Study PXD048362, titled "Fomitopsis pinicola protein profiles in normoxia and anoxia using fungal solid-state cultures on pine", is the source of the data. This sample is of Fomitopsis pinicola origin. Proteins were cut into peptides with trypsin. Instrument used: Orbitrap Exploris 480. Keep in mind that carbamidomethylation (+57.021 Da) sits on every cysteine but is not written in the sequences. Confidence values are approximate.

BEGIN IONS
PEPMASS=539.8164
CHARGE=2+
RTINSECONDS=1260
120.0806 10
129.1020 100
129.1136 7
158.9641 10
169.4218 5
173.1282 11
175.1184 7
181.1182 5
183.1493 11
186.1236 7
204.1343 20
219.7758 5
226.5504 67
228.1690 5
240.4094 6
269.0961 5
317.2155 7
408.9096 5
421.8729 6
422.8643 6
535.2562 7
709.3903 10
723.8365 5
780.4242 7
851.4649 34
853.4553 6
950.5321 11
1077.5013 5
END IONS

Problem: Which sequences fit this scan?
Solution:
1. KVAAGTSFIGK: very high

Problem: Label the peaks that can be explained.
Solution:
- F immonium, 120.08
- y1-H2O, 129.10
- y2-H2O, 186.12
- y2, 204.13
- b2, 228.17
- y3, 317.22
- y7, 709.39
- y8, 780.42
- y9, 851.46
- y10, 950.53

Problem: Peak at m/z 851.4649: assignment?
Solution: The peak at m/z 851.4649 comes from y9, that is, the last 9 residues (AAGTSFIGK), charge 1+.

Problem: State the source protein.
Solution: GST N-terminal domain-containing protein (FOMPIDRAFT_1021944, S8ELS7, Fomitopsis schrenkii), residues 105 to 115.